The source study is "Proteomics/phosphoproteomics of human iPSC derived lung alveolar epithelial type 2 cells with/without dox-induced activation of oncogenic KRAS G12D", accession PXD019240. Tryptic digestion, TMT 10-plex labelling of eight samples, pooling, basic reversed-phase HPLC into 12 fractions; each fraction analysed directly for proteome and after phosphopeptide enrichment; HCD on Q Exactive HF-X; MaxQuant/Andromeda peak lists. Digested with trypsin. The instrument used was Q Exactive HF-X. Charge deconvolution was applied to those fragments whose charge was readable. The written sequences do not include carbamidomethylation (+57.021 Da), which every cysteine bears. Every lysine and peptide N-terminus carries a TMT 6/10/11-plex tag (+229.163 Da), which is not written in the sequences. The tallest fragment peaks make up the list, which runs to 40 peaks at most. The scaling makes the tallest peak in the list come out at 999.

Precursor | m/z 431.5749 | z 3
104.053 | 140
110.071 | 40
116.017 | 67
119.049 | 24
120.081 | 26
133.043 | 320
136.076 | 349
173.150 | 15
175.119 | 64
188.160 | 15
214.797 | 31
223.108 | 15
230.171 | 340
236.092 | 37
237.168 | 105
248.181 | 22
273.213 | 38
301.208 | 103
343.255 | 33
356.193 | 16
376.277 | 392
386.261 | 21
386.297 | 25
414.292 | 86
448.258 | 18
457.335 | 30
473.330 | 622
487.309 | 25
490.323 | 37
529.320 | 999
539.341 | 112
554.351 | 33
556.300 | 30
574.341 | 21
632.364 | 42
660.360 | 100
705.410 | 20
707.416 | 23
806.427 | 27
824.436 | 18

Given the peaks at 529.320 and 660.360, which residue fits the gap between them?
The match is methionine (M): gap 131.040, residue mass 131.040.

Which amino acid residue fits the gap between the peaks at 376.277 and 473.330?
The match is proline (P): gap 97.053, residue mass 97.053.

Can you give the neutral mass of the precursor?
1291.703 Da. Working: subtract the proton mass 1.00728 from the m/z, then multiply by 3.

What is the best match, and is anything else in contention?
AIDMCPK
ID confidence: confident, 99%
Close rivals: nothing close

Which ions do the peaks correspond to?
y1 376.277, y2 473.330, y2++ 237.168, b1 301.208, b2 414.292, b3 529.320, b4 660.360, a1 273.213, a2 386.297, a4 632.364, Imm-M 104.053, Imm-C(cam) 133.043, intact tag 230.171

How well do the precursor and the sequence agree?
The calculated m/z equals 431.5751; accordingly, the error equals -0.4 ppm.

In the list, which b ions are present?
b1, b2, b3 and b4.